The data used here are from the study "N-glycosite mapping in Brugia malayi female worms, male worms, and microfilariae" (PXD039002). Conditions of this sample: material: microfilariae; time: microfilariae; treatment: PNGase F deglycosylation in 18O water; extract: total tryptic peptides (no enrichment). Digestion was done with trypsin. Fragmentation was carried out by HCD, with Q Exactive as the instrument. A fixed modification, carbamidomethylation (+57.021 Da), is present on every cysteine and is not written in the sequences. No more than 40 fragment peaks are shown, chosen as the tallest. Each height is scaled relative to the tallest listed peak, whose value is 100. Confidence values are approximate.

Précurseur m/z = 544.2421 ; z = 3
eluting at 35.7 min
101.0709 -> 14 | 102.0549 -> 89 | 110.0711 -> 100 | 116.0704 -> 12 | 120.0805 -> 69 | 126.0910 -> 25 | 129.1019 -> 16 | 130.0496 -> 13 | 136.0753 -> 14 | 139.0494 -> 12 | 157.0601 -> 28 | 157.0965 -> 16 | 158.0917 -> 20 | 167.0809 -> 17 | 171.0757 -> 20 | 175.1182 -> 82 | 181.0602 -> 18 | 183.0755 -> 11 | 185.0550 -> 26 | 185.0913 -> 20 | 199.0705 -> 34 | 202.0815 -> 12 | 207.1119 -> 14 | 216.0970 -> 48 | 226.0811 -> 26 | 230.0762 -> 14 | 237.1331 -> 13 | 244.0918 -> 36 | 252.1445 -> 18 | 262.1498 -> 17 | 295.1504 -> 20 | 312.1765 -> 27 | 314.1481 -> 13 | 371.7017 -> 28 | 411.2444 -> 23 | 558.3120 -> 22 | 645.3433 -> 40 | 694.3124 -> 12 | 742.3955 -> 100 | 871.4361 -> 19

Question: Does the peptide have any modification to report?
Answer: Modifications to report: none.

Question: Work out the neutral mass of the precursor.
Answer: By the relation M = (m/z − 1.00728) × 3, M is 1629.704 Da.

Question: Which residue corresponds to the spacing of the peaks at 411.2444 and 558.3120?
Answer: Here the gap is 147.0676, a match for phenylalanine (F) with its residue mass of 147.0684.

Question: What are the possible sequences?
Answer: NEADNSEEPSFVHR
Confidence: very strong, 99%

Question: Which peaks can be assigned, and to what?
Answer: imm. E 102.0549; imm. H 110.0711; imm. F 120.0805; internal-PS-CO 157.0965; y1-NH3 158.0917; internal-PS-H2O 167.0809; y1 175.1182; internal-PS 185.0913; internal-NS 202.0815; a2 216.0970; b2-H2O 226.0811; internal-DN 230.0762; internal-VH 237.1331; b2 244.0918; y2-NH3 295.1504; y2 312.1765; y6 2+ 371.7017; y3 411.2444; y4 558.3120; y5 645.3433; y12 2+ 694.3124; y6 742.3955; y7 871.4361

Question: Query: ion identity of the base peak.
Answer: m/z 742.3955 is labelled y6, which refers to the last 6 residues (PSFVHR), charge 1+.

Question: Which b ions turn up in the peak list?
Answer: b2.

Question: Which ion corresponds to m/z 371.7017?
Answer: m/z 371.7017 is identified as y6 2+, representing the last 6 residues (PSFVHR), charge 2+.

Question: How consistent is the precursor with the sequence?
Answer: The calculated value is m/z 544.2413, and the resulting error is +1.6 ppm.